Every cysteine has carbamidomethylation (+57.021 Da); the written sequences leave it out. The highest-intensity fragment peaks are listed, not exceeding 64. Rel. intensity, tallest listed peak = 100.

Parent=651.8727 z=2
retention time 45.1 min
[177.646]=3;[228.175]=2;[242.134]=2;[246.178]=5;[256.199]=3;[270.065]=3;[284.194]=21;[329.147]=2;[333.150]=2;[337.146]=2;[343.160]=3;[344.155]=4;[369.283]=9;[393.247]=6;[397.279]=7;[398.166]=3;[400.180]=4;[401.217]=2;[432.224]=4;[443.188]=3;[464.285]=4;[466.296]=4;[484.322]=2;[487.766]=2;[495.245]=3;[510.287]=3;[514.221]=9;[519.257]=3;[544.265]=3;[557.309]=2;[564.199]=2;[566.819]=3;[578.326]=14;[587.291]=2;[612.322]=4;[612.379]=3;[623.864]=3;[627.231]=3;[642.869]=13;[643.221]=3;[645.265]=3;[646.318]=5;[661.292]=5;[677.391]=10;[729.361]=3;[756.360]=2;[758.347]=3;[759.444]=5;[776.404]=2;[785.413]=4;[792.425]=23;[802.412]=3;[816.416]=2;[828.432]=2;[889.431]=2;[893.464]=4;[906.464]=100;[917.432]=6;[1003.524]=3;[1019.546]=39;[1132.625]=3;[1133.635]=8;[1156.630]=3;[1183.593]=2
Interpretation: GLLINDVNAFVK - 0.99
PTMs: none
Formula: C60H99N15O17
Precursor error: -2.7 ppm
Matched intensity: 68%
Backbone bonds with an ion: 10 of 11
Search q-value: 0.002
Protein match: Major capsid protein (14, Q9B0A7)
Measured neutral mass: 1301.731 Da
Order taken from the database: G1-L2
Peak assignments: 246.178 = y2 | 256.199 = a3 | 284.194 = b3 | 343.160 = int. IND | 369.283 = a4 | 393.247 = y3 | 397.279 = b4 | 400.180 = int. DVNA | 432.224 = int. VNAF | 443.188 = int. NDVN | 464.285 = y4 | 566.819 = y10(2+) | 578.326 = y5 | 642.869 = parent-18(2+) | 677.391 = y6 | 792.425 = y7 | 889.431 = y8-17 | 893.464 = b9-17 | 906.464 = y8 | 1019.546 = y9 | 1132.625 = y10 | 1156.630 = b11

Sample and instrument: The sample material stems from Mycobacterium phage Bxb1. Conditions of this sample: material: purified phage particles; extract: SDS lysate, S-trap tryptic digest. Peptides were produced with trypsin as the protease. The measurements were made on timsTOF Pro 2.